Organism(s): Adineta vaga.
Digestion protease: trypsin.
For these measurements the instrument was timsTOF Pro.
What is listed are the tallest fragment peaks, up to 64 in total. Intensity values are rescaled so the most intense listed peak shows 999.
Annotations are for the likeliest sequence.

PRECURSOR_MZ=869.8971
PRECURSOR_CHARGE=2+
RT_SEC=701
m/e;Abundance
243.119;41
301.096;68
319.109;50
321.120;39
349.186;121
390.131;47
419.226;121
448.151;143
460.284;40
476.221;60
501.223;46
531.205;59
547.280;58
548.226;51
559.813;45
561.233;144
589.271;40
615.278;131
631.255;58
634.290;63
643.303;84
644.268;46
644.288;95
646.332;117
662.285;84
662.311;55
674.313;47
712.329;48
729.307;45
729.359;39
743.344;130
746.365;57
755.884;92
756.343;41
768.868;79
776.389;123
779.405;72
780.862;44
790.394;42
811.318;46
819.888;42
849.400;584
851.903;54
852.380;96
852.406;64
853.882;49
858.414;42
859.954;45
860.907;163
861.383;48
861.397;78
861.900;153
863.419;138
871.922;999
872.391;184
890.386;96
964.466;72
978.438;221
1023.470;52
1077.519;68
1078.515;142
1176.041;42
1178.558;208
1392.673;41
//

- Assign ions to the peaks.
  y3 +SSR 349.19 | y5 +HE 615.28 | y7 +PH 849.40 | y8 +E 978.44 | y9 +V 1077.52 | y10 +T 1178.56 | y11++ +L 646.33 | y13++ +AE 746.37 | b3 +C[Carbamidomethyl]SA 319.11 | b4 +E 448.15 | b5 +L 561.23 | b6 +T 662.29 | b8 +VE 890.39 | y14-H2O++ 780.86 | b3-H2O 301.10 | b6-H2O 644.27 | b7-H2O 743.34 | b8-H2O 872.39 | a6 634.29 | p-NH3++ 861.38 | internal EPHH 501.22

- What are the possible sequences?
  C[Carbamidomethyl]SAELTVEPHHESSR - near certain, 99%

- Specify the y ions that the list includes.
  y3, y5, y7, y8, y9, y10, y11 and y13.

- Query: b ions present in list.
  b3, b4, b5, b6 and b8.